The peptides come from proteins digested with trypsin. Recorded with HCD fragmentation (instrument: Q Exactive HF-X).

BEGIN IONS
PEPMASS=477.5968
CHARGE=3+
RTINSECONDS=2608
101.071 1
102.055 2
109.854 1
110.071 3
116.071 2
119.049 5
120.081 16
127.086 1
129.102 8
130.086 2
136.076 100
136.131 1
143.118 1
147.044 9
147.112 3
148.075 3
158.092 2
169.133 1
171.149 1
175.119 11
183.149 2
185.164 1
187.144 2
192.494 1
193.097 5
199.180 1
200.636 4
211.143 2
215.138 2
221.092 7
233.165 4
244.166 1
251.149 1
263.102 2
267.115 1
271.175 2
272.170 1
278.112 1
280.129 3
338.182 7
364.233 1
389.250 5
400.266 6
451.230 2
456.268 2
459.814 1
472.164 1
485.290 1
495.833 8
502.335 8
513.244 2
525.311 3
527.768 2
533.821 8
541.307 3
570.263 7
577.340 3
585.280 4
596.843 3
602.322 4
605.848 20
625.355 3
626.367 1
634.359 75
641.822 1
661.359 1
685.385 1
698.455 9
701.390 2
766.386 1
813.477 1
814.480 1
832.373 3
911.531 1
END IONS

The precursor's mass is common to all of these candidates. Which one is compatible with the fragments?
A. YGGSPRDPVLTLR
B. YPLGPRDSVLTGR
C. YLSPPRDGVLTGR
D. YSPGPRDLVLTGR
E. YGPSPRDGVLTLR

It's A: YGGSPRDPVLTLR. b and y ions that find a matching peak: 12 for A, 2 for B, 2 for C, 2 for D and 6 for E.

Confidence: almost certain
Ion assignments: 175.119 -> y1 | 389.250 -> y3 | 502.335 -> y4 | 698.455 -> y6 | 813.477 -> y7 | 485.290 -> y8²⁺ | 533.821 -> y9²⁺ | 577.340 -> y10²⁺ | 605.848 -> y11²⁺ | 634.359 -> y12²⁺ | 221.092 -> b2 | 278.112 -> b3 | 158.092 -> y1-NH3 | 271.175 -> y2-NH3 | 525.311 -> y9-NH3²⁺ | 596.843 -> y11-H2O²⁺ | 625.355 -> y12-H2O²⁺ | 193.097 -> a2 | 187.144 -> internal LT-CO | 215.138 -> internal LT | 136.076 -> Imm-Y